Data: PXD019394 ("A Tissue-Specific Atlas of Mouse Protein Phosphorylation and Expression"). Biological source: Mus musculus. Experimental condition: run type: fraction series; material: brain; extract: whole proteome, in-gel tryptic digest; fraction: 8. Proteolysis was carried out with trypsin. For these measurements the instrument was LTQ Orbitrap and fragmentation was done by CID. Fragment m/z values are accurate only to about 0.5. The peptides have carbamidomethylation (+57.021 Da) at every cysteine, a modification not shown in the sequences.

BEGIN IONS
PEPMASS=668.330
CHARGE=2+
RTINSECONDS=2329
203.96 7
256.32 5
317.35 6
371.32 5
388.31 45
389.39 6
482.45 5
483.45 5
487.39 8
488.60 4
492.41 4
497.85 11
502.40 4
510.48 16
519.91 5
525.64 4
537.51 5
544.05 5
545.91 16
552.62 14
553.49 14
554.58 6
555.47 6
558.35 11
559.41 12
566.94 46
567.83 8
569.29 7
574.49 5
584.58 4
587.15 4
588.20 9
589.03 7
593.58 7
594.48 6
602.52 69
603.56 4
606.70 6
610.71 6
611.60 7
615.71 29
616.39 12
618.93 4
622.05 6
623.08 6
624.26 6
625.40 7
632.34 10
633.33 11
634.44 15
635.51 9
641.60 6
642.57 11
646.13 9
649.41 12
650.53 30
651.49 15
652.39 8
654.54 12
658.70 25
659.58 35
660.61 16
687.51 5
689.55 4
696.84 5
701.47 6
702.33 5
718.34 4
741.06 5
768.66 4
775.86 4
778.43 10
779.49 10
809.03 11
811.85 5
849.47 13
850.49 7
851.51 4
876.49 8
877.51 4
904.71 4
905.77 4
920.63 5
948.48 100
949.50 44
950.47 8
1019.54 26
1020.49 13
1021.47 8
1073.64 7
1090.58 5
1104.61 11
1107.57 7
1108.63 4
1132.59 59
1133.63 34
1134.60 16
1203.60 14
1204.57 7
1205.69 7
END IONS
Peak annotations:
317.35	y3 +IAN
388.31	y4 +A
487.39	y5 +V
558.35	y6 +A
687.51	y7 +E
1073.64	y10 +KEE
649.41	b5
778.43	b6 +E
849.47	b7 +A
948.48	b8 +V
1019.54	b9 +A
510.48	b9^2+
1132.59	b10 +I
566.94	b10^2+
1203.60	b11 +A
602.52	b11^2+
371.32	y4-17
632.34	b5-17
1104.61	a10
659.58	p-18^2+
389.39	y4 isotope
850.49	b7 isotope
949.50	b8 isotope
1020.49	b9 isotope
1133.63	b10 isotope
1204.57	b11 isotope
Possible identities:
1. FDKEEEAVAIAN (99%)
Modified residues: none | Calculated mass: 1334.6354 Da | Share of listed intensity explained: 51% | Bonds covered: 8 of 11 | From protein: Succinate-semialdehyde dehydrogenase, mitochondrial (Aldh5a1, Q8BWF0) | Organism: Mus musculus | Precursor neutral mass: 1334.645 Da